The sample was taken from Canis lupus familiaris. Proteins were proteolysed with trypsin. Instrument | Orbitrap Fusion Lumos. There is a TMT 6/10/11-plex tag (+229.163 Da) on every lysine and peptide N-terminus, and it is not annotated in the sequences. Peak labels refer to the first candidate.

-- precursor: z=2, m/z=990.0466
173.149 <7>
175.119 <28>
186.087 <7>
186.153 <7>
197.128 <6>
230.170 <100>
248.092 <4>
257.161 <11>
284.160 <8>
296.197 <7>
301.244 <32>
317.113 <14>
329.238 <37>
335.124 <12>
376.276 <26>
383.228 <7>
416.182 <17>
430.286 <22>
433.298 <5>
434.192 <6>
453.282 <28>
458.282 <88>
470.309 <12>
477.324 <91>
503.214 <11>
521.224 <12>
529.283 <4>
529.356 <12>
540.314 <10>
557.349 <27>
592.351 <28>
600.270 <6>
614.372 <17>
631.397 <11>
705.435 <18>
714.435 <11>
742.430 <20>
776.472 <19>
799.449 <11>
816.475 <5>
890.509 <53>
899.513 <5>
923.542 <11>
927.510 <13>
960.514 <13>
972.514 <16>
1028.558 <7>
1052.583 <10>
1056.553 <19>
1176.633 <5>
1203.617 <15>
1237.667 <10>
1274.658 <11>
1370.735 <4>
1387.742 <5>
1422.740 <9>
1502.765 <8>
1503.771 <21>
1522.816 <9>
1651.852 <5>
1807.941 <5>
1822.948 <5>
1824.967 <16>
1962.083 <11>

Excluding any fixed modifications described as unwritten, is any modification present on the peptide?
No, there is none to report.

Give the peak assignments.
186.087	int(GQ)
230.170	intact tag
301.244	a1
329.238	b1
376.276	y1
430.286	a2
458.282	b2
477.324	y2
529.356	a3
557.349	b3
592.351	y3
614.372	b4
705.435	y4
714.435	a5
742.430	b5
776.472	y5
799.449	b6
899.513	a7
923.542	y6
927.510	b7
1028.558	a8
1052.583	y7
1056.553	b8
1203.617	b9
1237.667	y9
1274.658	b10
1387.742	b11
1422.740	y11
1502.765	b12

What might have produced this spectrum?
  VEVGQGQEFAIDTK (confidence 99%)

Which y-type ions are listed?
y1, y2, y3, y4, y5, y6, y7, y9 and y11.

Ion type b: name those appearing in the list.
b1, b2, b3, b4, b5, b6, b7, b8, b9, b10, b11 and b12.